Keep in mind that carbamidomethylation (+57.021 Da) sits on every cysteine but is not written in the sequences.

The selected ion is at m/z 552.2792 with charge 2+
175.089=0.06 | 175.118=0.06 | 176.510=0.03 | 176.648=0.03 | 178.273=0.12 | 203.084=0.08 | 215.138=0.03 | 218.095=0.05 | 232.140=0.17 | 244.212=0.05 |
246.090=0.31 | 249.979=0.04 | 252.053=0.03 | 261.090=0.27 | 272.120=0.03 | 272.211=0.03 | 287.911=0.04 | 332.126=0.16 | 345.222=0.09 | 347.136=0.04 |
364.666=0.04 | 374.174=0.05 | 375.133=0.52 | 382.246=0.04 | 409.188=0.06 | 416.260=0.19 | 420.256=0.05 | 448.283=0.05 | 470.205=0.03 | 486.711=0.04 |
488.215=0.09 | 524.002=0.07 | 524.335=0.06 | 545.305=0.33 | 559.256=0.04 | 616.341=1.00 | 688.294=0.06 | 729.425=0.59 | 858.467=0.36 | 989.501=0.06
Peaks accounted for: [(175.118, "y1 +R"), (232.140, "y2 +G"), (345.222, "y3 +L"), (416.260, "y4 +A"), (545.305, "y5 +E"), (616.341, "y6 +A"), (729.425, "y7 +I"), (858.467, "y8 +E"), (989.501, "y9 +M"), (246.090, "b2 +(carb)-AM"), (375.133, "b3 +E"), (488.215, "b4 +I"), (559.256, "b5 +A"), (688.294, "b6 +E"), (470.205, "b4-H2O"), (218.095, "a2"), (347.136, "a3"), (261.090, "ME internal"), (374.174, "MEI internal")]
Top hit: (carb)-AMEIAEALGR (very likely)
Modifications: carbamylation on the N-terminus
Chemical formula: C45H78N14O16S
Calculated monoisotopic mass: 1102.5441 Da
Backbone bonds with an ion: 9 of 9
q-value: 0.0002
Stretches of unproven order: none

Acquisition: Sample species: Mus musculus. The study profiles the protein composition of 80S monosomes purified from nine adult mouse tissues to look for tissue-specific ribosome heterogeneity. It also profiles testes at 1, 2, 3 and 4 weeks after birth to follow ribosome composition during testis development. The sample: material: kidney; time: adult; extract: 80S ribosome (monosome) proteins. Digested with trypsin. Mass spectrometer: Orbitrap Fusion Lumos. Fragmentation method: HCD.